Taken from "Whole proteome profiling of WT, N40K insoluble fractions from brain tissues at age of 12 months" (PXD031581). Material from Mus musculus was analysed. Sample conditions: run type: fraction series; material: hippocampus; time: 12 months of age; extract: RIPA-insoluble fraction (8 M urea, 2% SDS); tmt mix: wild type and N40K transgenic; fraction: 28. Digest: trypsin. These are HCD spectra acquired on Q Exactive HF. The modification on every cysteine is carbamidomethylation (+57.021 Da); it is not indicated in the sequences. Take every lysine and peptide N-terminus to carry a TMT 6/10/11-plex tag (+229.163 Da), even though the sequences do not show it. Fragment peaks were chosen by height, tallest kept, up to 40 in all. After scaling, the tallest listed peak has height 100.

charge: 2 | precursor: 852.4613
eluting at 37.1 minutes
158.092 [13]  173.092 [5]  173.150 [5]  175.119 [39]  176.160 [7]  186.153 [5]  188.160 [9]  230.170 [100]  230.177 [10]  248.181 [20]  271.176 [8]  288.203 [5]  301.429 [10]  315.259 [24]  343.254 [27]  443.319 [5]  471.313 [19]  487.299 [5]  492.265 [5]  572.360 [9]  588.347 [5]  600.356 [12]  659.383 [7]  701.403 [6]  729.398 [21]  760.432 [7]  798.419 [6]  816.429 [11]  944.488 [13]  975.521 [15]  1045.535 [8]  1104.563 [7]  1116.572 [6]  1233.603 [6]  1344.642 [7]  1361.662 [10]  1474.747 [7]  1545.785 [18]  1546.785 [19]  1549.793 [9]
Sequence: LQEESQTATAQLR
Estimated probability: 0.99
Mods: only the fixed ones; Formula: C68[13C]4H123N20[15N]O26; Theoretical neutral mass: 1702.9053 Da; Precursor error: +1.6 ppm; Intensity explained: 77%; Backbone bonds with an ion: 11 of 12; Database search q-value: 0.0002; Taxon: Mus musculus
Identified fragments: y1-NH3 158.09, TA internal 173.09, y1 175.12, whole tag 230.17, y2-NH3 271.18, y2 288.20, a1 315.26, b1 343.25, a2 443.32, b2 471.31, y4 487.30, a3 572.36, y5 588.35, b3 600.36, y6 659.38, a4 701.40, b4 729.40, y7 760.43, b5-H2O 798.42, b5 816.43, b6 944.49, y9 975.52, b7 1045.54, y10 1104.56, b8 1116.57, y11 1233.60, y12-NH3 1344.64, y12 1361.66